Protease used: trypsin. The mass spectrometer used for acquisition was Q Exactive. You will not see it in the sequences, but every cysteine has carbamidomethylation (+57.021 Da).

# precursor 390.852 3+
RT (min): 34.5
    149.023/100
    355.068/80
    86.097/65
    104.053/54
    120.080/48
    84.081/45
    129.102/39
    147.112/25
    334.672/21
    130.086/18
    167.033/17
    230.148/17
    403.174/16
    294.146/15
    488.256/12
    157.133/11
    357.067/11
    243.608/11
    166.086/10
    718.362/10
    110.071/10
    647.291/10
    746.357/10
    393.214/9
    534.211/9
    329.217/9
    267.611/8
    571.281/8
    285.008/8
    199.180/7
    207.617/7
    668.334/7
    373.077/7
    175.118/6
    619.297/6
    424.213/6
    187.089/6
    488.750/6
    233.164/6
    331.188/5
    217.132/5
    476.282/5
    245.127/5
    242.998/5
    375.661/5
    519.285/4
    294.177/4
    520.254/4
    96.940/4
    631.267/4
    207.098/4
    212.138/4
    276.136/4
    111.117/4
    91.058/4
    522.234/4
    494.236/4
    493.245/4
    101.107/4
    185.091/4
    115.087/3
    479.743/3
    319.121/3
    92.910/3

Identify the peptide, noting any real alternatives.
MMRDPFVM[Oxidation]K
Conf.: almost certain, 99%

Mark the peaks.
imm M = 104.05; imm F = 120.08; imm K-NH3 = 84.08; y1-H2O = 129.10; y1 = 147.11; y1-NH3 = 130.09; y2-CH4SO = 230.15; internal MRD = 403.17; y2 = 294.15; y8-CH4SO 2+ = 488.26; y3 = 393.21; b4 = 534.21; y3-CH4SO = 329.22; b4 2+ = 267.61; y4-CH4SO = 476.28; y8 2+ = 520.25; b5 = 631.27; y2-H2O = 276.14; imm K = 101.11

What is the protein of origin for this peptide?
Pyruvate:ferredoxin oxidoreductase alpha subunit (porA, A0A0K2G8Q9), residues 237 to 245.

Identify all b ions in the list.
b4 and b5.

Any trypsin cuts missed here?
Number missed: 1, directly after R3.

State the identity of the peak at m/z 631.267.
The ion observed at m/z 631.267 is b5. It represents the first 5 residues (MMRDP), charge 1+.